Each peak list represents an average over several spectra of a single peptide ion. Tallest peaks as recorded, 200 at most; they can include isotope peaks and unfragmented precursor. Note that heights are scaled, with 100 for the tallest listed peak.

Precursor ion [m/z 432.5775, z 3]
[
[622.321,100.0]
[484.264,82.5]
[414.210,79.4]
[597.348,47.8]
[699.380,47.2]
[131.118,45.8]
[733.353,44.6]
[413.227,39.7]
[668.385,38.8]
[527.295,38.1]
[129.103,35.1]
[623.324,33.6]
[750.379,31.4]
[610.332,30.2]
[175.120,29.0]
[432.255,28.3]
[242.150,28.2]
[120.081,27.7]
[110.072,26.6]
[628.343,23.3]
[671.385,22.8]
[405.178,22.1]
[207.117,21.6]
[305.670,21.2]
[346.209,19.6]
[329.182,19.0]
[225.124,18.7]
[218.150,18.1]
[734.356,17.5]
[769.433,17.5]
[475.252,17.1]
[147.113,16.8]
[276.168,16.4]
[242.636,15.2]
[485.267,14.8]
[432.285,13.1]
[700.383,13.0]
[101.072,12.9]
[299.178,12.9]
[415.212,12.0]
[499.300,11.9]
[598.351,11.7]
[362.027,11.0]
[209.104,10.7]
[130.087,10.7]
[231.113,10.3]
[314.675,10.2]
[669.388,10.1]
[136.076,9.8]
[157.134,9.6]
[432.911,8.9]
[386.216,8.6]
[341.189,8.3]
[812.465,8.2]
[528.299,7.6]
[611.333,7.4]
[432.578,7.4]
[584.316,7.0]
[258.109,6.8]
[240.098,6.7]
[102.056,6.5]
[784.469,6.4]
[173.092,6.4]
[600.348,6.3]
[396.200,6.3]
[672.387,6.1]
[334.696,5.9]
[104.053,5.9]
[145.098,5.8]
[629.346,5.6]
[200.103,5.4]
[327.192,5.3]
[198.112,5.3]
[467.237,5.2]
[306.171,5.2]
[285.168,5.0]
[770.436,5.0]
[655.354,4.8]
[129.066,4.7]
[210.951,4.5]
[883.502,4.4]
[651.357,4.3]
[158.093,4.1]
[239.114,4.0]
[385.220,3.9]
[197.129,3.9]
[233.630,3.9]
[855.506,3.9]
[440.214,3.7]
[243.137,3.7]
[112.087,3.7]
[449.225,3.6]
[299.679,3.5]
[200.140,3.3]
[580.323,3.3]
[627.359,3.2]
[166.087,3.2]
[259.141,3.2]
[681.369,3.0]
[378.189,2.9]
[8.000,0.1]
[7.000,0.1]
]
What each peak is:
175.120 y1
276.168 y2
413.227 y3
207.117 y3++
484.264 y4
242.636 y4++
597.348 y5
299.178 y5++
668.385 y6
334.696 y6++
769.433 y7
385.220 y7++
285.168 b3
414.210 b4
527.295 b5
628.343 b6
314.675 b6++
699.380 b7
812.465 b8
883.502 b9
158.093 y1-NH3
259.141 y2-NH3
198.112 y3-H2O++
467.237 y4-NH3
233.630 y4-H2O++
580.323 y5-NH3
651.357 y6-NH3
396.200 b4-H2O
610.332 b6-H2O
305.670 b6-H2O++
681.369 b7-H2O
341.189 b7-H2O++
386.216 a4
499.300 a5
600.348 a6
671.385 a7
784.469 a8
855.506 a9
432.578 precursor+++
101.072 int(AG-CO)
129.066 int(AG)
145.098 int(TA-CO)
173.092 int(TA)
209.104 int(AH)
225.124 int(EI-H2O)
239.114 int(HT)
240.098 int(AGE-H2O)
243.137 int(EI)
258.109 int(AGE)
102.056 Imm-E
110.072 Imm-H
112.087 Imm-R-NH3
299.679 y5++ isotope
306.171 b6-H2O++ isotope
415.212 b4 isotope
432.911 precursor+++ isotope
485.267 y4 isotope
528.299 b5 isotope
598.351 y5 isotope
611.333 b6-H2O isotope
629.346 b6 isotope
669.388 y6 isotope
672.387 a7 isotope
700.383 b7 isotope
770.436 y7 isotope
Proposed peptides:
  RAGEITALAHTR (99%)
Modifications: none | Elemental formula: C54H94N20O17 | Monoisotopic mass: 1294.7106 Da | Bonds covered: 9 of 11 | Order not shown by the fragments: R1-G3

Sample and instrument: Derived from Escherichia coli. Peptides were fragmented with HCD.